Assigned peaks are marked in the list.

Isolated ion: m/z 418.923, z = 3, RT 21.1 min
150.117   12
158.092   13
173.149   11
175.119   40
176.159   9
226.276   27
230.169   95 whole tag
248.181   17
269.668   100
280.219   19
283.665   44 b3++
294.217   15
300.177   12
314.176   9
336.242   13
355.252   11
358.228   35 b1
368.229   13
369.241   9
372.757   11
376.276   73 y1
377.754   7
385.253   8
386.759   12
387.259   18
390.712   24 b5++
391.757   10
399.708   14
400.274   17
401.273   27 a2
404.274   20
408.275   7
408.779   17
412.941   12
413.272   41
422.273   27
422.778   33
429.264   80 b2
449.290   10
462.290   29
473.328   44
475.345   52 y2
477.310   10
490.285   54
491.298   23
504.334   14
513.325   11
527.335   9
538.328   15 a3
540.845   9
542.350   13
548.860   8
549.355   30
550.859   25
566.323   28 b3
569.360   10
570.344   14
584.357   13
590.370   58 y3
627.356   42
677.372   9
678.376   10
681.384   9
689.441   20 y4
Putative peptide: (+229.16)-QAHVDVK(+229.16)
How sure: 99%
Modified residues: a TMT 6/10/11-plex tag on the N-terminus and a TMT 6/10/11-plex tag on K7
Elemental formula: C50[13C]8H97N13[15N]2O15
Theoretical neutral mass: 1253.7498 Da
Share of listed intensity explained: 36%
Cleavages seen: 6 of 6
Taxon: Homo sapiens
Precursor neutral mass: 1253.747 Da
Stretches of unproven order: none

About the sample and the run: Species of origin: Homo sapiens. Cell pellets lysed in SDT buffer, FASP trypsin digestion, TMT 6-plex labelling, high-pH reverse-phase fractionation, nanoLC C18 separation, Orbitrap data-dependent top10 HCD acquisition in positive mode. Experimental condition: strain: SaOS-2; material: osteosarcoma cells; tmt mix: MST4 overexpression and empty vector control, three replicates each. Protease used: trypsin. Measured on Orbitrap Fusion (HCD).